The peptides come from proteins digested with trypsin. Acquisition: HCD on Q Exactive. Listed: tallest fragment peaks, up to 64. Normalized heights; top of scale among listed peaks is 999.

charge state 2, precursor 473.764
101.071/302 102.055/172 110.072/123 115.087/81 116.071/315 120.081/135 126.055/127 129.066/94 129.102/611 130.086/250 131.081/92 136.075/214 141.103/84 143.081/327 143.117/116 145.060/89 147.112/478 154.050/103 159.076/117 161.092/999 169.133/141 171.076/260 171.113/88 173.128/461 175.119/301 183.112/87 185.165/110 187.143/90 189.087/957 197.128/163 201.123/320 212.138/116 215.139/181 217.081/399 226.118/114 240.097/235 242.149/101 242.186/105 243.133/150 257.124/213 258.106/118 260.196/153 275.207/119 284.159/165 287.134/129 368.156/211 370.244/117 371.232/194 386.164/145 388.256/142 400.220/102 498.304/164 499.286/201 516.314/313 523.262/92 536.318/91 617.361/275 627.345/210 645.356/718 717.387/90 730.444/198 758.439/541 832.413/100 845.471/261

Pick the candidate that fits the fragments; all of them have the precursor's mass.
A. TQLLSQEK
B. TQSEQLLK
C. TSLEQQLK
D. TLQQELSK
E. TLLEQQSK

Option C. Per candidate, the matched b and y ions number 2 for A, 3 for B, 8 for C, 3 for D and 3 for E.

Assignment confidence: secure, 99%
Fragment ions:
147.112,y(1)
260.196,y(2)
388.256,y(3)
516.314,y(4)
645.356,y(5)
758.439,y(6)
845.471,y(7)
189.087,b(2)
129.102,y(1)-H2O
130.086,y(1)-NH3
242.186,y(2)-H2O
370.244,y(3)-H2O
371.232,y(3)-NH3
498.304,y(4)-H2O
499.286,y(4)-NH3
627.345,y(5)-H2O
171.076,b(2)-H2O
284.159,b(3)-H2O
161.092,a(2)
173.128,int SL-CO
183.112,int SL-H2O
201.123,int SL
215.139,int LE-CO
240.097,int EQ-H2O
242.149,int QL
243.133,int LE
257.124,int QQ
258.106,int EQ
368.156,int EQQ-H2O
386.164,int EQQ
101.071,immonium Q
102.055,immonium E